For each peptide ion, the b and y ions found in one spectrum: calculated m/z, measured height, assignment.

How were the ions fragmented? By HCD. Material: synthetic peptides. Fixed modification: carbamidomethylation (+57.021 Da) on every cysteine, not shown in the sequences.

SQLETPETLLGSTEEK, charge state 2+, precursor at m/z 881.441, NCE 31
147.113	2	y1
216.098	83	b2
276.155	3	y2
329.182	27	b3
405.198	1	y3
458.225	10	b4
506.246	7	y4
559.272	9	b5
593.278	8	y5
602.309	6	y11++
650.299	31	y6
652.833	5	y12++
763.383	21	y7
876.467	7	y8
977.515	13	y9
1106.558	5	y10
1203.610	100	y11
1304.658	34	y12
1433.701	14	y13
1546.785	8	y14

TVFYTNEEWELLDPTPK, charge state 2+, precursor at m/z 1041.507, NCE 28
147.113	2	y1
201.123	61	b2
244.166	44	y2
345.213	4	y3
348.192	60	b3
442.266	100	y4
511.255	10	b4
557.293	61	y5
612.303	7	b5
670.377	26	y6
726.346	2	b6
783.461	32	y7
786.383	4	y13++
855.388	9	b7
867.915	4	y14++
912.504	40	y8
941.449	11	y15++
984.431	9	b8
1098.583	58	y9
1170.510	4	b9
1227.626	48	y10
1299.553	5	b10
1356.668	30	y11
1412.637	3	b11
1470.711	47	y12
1571.759	61	y13
1734.822	26	y14
1881.891	12	y15

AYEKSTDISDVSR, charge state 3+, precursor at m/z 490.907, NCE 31
175.119	11	y1
235.108	11	b2
262.151	17	y2
282.143	3	y5++
361.219	48	y3
364.150	4	b3
398.180	3	b7++
476.246	46	y4
492.245	3	b4
554.286	6	y10++
563.278	100	y5
579.277	3	b5
618.807	5	y11++
676.362	12	y6
700.339	4	y12++
791.389	5	y7
795.352	56	b7
892.437	6	y8
908.436	5	b8
979.469	16	y9
1107.564	2	y10
1110.495	2	b10

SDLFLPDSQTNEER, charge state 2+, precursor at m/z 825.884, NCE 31
175.119	2	y1
203.066	2	b2
304.162	2	y2
316.150	34	b3
433.204	1	y3
463.219	20	b4
538.236	11	y9++
547.247	1	y4
576.303	5	b5
594.778	5	y10++
648.295	2	y5
776.353	1	y6
863.385	13	y7
978.412	4	y8
1075.465	100	y9
1188.549	13	y10
1335.618	4	y11

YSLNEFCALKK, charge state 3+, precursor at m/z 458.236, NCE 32
147.113	49	y1
230.168	2	y4++
251.103	41	b2
275.208	56	y2
310.183	12	y5++
364.187	1	b3
383.718	13	y6++
388.292	27	y3
448.239	12	y7++
459.329	49	y4
478.230	7	b4
505.260	100	y8++
561.802	35	y9++
605.318	54	y10++
607.272	16	b5
619.360	89	y5
754.341	1	b6
766.428	85	y6
895.471	54	y7
1009.514	77	y8

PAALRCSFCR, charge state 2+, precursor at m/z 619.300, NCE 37
169.097	91	b2
175.119	100	y1
240.134	81	b3
335.150	10	y2
353.218	8	b4
378.695	12	b7++
443.195	6	y6++
482.218	10	y3
499.737	7	y7++
509.319	17	b5
535.255	8	y8++
569.250	21	y4
570.774	10	y9++
729.281	71	y5
756.382	9	b7
903.451	22	b8
1063.481	13	b9

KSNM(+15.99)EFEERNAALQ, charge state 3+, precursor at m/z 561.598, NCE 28
147.076	62	y1
216.134	1	b2
260.160	14	y2
303.631	1	b5++
331.198	1	y3
477.213	1	b4
584.259	1	b9++
606.255	2	b5
641.280	5	b10++
676.799	20	b11++
677.309	12	y11++
712.317	100	b12++
753.324	1	b6
768.859	100	b13++
801.421	1	y7
882.366	1	b7
930.464	1	y8

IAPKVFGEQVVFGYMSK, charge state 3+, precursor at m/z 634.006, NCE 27
147.113	7	y1
185.128	39	b2
234.145	7	y2
365.185	8	y3
366.673	6	y6++
416.207	9	y7++
421.742	4	b8++
485.771	35	b9++
509.345	3	b5
528.249	6	y4
535.306	18	b10++
584.840	6	b11++
585.270	43	y5
656.413	2	b6
732.339	100	y6
768.417	1	b14++
809.919	2	y14++
831.407	83	y7
842.477	16	b8
858.445	70	y15++
877.453	5	b16++
893.963	12	y16++
930.475	25	y8
970.536	39	b9
1058.534	4	y9
1069.604	15	b10
1168.672	2	b11
1244.598	1	y11
1391.666	2	y12
1490.735	1	y13

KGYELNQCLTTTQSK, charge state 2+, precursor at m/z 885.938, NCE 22
147.113	27	y1
234.145	95	y2
362.203	36	y3
463.251	40	y4
478.230	44	b4
564.299	34	y5
591.314	33	b5
665.346	68	y6
812.885	73	b14++
821.891	100	y14++
938.461	81	y8
1066.520	34	y9
1106.530	38	b9
1180.563	87	y10
1293.647	68	y11
1409.673	43	b12
1537.732	42	b13
1624.764	31	b14
1642.774	36	y14

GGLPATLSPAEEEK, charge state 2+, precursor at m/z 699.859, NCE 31
115.050	1	b2
147.113	5	y1
228.134	8	b3
276.155	8	y2
325.187	4	b4
396.224	5	b5
405.198	8	y3
497.272	5	b6
534.241	8	y4
586.296	100	y11++
605.278	3	y5
610.356	4	b7
642.838	5	y12++
697.388	1	b8
702.330	80	y6
789.362	95	y7
902.447	44	y8
1003.494	84	y9
1074.531	37	y10
1171.584	45	y11

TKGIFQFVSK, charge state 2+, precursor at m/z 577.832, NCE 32
147.113	8	y1
230.150	38	b2
234.145	28	y2
287.171	8	b3
333.213	10	y3
338.195	1	b6++
400.255	5	b4
411.729	1	b7++
480.282	16	y4
504.779	1	b9++
527.308	26	y9++
547.324	2	b5
608.340	9	y5
675.382	5	b6
755.409	34	y6
822.451	4	b7
868.493	9	y7
921.519	3	b8
925.514	100	y8
1008.551	1	b9
1053.609	1	y9

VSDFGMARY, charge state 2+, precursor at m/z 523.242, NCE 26
182.081	8	y1
187.108	37	b2
302.135	29	b3
338.182	4	y2
372.679	5	y6++
409.219	13	y3
430.192	3	y7++
432.705	3	b8++
449.203	5	b4
473.708	3	y8++
506.225	2	b5
540.260	13	y4
597.281	89	y5
637.265	2	b6
708.302	1	b7
744.350	53	y6
859.377	100	y7
864.403	4	b8
946.409	88	y8

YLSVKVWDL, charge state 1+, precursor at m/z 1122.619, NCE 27
277.155	8	b2
364.187	12	b3
463.255	9	b4
591.350	20	b5
660.372	17	y5
690.419	100	b6
846.472	10	y7
876.498	36	b7
991.525	31	b8

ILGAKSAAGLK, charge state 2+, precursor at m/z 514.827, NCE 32
147.113	15	y1
227.175	18	b2
260.197	2	y2
284.197	10	b3
317.218	4	y3
337.713	4	y7++
355.234	2	b4
373.232	4	y8++
388.255	5	y4
401.743	53	y9++
458.285	87	y10++
459.293	4	y5
483.329	1	b5
546.325	20	y6
570.361	1	b6
641.398	1	b7
674.420	16	y7
712.435	1	b8
745.457	7	y8
769.457	10	b9
802.478	100	y9
882.541	5	b10
915.562	14	y10